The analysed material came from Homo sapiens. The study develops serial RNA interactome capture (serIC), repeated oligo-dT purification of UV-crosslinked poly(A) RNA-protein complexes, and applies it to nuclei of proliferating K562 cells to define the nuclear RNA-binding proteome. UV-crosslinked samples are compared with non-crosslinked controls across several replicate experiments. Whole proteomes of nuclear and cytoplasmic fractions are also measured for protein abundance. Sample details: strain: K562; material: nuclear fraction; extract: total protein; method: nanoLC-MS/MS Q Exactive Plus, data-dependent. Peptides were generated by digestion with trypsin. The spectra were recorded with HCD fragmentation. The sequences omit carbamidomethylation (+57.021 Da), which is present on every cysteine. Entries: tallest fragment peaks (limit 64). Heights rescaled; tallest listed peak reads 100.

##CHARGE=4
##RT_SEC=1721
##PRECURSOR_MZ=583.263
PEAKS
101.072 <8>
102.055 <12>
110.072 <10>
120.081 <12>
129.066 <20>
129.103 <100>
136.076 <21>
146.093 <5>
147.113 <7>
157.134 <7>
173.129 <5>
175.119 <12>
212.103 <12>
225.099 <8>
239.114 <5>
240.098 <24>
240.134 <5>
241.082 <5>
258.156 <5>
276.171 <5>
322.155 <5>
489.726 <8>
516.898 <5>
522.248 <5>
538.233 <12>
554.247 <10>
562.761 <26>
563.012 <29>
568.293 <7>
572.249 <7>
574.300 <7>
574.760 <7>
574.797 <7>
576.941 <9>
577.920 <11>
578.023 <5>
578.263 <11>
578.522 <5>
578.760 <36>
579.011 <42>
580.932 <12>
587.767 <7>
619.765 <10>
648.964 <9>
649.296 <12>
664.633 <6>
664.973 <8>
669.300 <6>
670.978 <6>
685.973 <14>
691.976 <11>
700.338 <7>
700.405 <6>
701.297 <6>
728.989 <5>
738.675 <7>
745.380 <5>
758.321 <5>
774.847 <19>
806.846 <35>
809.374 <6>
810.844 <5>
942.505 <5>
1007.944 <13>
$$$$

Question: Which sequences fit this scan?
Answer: QQEGFKPNYMENREQEM(ox)R
Conf.: near certain

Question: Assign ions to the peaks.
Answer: a1 (101.07); immonium E (102.06); immonium F (120.08); immonium Y (136.08); y1 (175.12); b2-18 (239.11); b2-17 (240.10); y2-64 (258.16); y2 (322.16); y7^2 (489.73); y8-64^2 (522.25); y12^3 (538.23); y8^2 (554.25); b5-18 (572.25); prec-18^4 (578.76); prec-17^4 (579.01); y13^3 (580.93); y9-64^2 (587.77); y9^2 (619.77); y15^3 (648.96); y15^3 M+1 (649.30); y10-64^2 (669.30); y16^3 (691.98); b6-18 (700.34); y10^2 (701.30); y11^2 (758.32); y12-64^2 (774.85); y12^2 (806.85)

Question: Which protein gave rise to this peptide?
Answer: Paraspeckle component 1 (PSPC1, Q8WXF1), residues 375 to 392.